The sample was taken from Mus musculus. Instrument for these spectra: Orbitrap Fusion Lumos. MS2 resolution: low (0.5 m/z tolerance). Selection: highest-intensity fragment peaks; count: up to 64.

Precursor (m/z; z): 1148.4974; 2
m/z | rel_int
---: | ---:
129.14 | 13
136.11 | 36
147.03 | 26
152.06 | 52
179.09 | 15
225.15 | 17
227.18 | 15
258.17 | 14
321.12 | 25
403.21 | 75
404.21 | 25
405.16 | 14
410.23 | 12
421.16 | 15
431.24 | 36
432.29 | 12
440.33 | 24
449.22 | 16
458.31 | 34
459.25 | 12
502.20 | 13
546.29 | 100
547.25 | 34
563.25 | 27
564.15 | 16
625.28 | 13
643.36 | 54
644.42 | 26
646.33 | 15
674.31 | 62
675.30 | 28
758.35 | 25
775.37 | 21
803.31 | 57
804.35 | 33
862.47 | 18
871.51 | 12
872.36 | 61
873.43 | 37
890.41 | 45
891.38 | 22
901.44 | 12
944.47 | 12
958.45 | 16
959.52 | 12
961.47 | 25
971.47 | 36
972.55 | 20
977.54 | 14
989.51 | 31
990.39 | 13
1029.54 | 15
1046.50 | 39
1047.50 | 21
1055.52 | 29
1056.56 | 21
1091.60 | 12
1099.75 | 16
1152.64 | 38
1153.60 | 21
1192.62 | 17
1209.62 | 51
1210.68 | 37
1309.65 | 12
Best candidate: (pyro)-QLSHDQES(ph)VGPPSLDGQHSSK - fairly confident, 90%; (pyro)-QLS(ph)HDQESVGPPSLDGQHSSK - doubtful, 5%
Modifications: cyclisation to pyroglutamate on the N-terminus and phosphorylation on S8; Molecular formula: C92H143N28O39P; Theoretical neutral mass: 2294.9805 Da; Cleavages seen: 12 of 20; Protein: Rho GTPase-activating protein 21 (Arhgap21, Q6DFV3); Location: 849-869; Species: Mus musculus; Precursor neutral mass: 2294.980 Da; Order not shown by the fragments: Q1-L2, S3-H4, D5-V9, G16-Q17
Peak identities for the first candidate: y1-H2O 129.14, y1 147.03, b2 225.15, y3 321.12, a4 421.16, b4-H2O 431.24, y4-H2O 440.33, b4 449.22, y4 458.31, y4 M+1 459.25, b5-H2O 546.29, b5-H2O M+1 547.25, y6-H2O 625.28, y6 643.36, y6 M+1 644.42, b6-H2O 674.31, y7 758.35, b7-H2O or y15(2+) 803.31, y8 871.51, b8-H3PO4 890.41, b8-H3PO4 M+1 891.38, y9 958.45, y9 M+1 959.52, b9-H3PO4 989.51, b9-H3PO4 M+1 990.39, b10-H3PO4 1046.50, b10-H3PO4 M+1 1047.50, y10 1055.52, y10 M+1 1056.56, p-H3PO4(2+) 1099.75, y11 1152.64, y11 M+1 1153.60, y12-NH3 1192.62, y12 1209.62, y12 M+1 1210.68